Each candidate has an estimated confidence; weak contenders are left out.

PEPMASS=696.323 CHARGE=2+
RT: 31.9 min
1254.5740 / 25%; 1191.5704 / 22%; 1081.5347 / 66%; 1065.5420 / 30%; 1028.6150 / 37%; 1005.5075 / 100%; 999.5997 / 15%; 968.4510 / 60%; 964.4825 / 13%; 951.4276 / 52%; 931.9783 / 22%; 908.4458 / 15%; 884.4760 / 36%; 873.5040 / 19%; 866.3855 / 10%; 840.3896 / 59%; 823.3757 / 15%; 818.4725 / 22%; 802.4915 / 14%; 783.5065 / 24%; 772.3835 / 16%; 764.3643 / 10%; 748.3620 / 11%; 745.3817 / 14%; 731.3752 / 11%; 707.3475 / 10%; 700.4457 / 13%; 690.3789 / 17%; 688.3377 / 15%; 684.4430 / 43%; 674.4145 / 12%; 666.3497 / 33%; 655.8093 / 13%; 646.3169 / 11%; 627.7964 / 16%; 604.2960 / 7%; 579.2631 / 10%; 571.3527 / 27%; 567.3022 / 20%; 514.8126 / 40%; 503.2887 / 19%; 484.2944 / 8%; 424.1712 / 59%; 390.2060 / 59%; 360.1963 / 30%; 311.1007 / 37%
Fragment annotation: 1081.53 y_8, 968.45 y_7, 390.21 y_3, 840.39 y_6, 951.43 y_7-NH3, 311.10 b_2, 666.35 y_5, 503.29 y_4, 823.38 y_6-NH3, 579.26 int YLQC[Propionamide]
Hits:
1. M[Oxidation]YLQC[Propionamide]YINEK: 90%
Modifications: oxidation on M1 and propionamide on C5
Elemental formula: C61H94N14O19S2
Bonds covered: 6 of 9
Residues whose order the peaks leave open: M1-Y2, N8-K10

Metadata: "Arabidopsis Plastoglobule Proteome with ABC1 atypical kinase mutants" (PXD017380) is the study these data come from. Organism(s): Arabidopsis thaliana. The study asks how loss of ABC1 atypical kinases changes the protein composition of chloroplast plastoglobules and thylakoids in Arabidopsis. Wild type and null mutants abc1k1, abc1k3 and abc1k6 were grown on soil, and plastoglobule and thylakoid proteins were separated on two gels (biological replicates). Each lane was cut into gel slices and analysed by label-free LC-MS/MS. Recorded for this sample: strain: Col-0; time: 2.5 weeks growth; medium: soil, 16 hour photoperiod. The digesting enzyme was trypsin. The instrument in this experiment was Q Exactive.